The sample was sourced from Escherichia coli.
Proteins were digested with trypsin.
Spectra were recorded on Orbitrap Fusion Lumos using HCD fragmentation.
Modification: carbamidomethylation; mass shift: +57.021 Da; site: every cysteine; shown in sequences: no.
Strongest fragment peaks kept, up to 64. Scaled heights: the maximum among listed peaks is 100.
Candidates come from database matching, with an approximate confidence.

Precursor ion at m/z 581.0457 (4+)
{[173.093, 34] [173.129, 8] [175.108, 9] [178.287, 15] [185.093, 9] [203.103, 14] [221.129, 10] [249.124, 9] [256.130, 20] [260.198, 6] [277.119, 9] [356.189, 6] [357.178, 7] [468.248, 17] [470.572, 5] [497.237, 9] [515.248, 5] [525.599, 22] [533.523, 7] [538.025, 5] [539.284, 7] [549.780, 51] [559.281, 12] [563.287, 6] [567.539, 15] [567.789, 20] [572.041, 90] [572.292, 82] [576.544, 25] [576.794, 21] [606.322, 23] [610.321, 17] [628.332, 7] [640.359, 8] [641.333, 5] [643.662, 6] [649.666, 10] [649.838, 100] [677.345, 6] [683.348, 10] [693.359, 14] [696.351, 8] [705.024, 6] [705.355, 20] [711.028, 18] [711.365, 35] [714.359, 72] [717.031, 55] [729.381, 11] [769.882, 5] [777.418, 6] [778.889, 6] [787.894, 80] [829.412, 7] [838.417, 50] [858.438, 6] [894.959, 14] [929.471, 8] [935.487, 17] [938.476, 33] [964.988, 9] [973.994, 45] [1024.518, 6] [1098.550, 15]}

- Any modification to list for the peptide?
  No.

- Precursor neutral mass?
  Subtract 1.00728 from the m/z and multiply the result by 4: 2320.154 Da.

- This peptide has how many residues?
  It has 21 residues.

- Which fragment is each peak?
  b2 at 173.093, internal-TT-CO at 175.108, internal-TT-H2O at 185.093, internal-TT at 203.103, internal-TF-CO at 221.129, internal-TF at 249.124, b3-H2O at 256.130, y2 at 260.198, internal-FE at 277.119, b4-H2O at 357.178, y8^2 at 468.248, b6-H2O at 515.248, y13^3 at 525.599, y19^4 at 538.025, y9^2 at 549.780, y14^3 at 559.281, y20^4 at 563.287, precursor-H2O^4 at 576.544, precursor-NH3^4 at 576.794, y10^2 at 606.322, b7-H2O at 628.332, y5 at 640.359, y17^3 at 649.666, y11^2 at 649.838, y18^3 at 683.348, y12-H2O^2 at 705.355, y12^2 at 714.359, y19^3 at 717.031, b8-H2O at 729.381, y6 at 777.418, y13-H2O^2 at 778.889, y13^2 at 787.894, y14-H2O^2 at 829.412, y14^2 at 838.417, y15^2 at 894.959, y16-H2O^2 at 929.471, y8 at 935.487, y16^2 at 938.476, y17-H2O^2 at 964.988, y17^2 at 973.994, y18^2 at 1024.518, y9 at 1098.550

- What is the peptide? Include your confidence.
  ATTTASLTFESLYGTHHGWLK - confident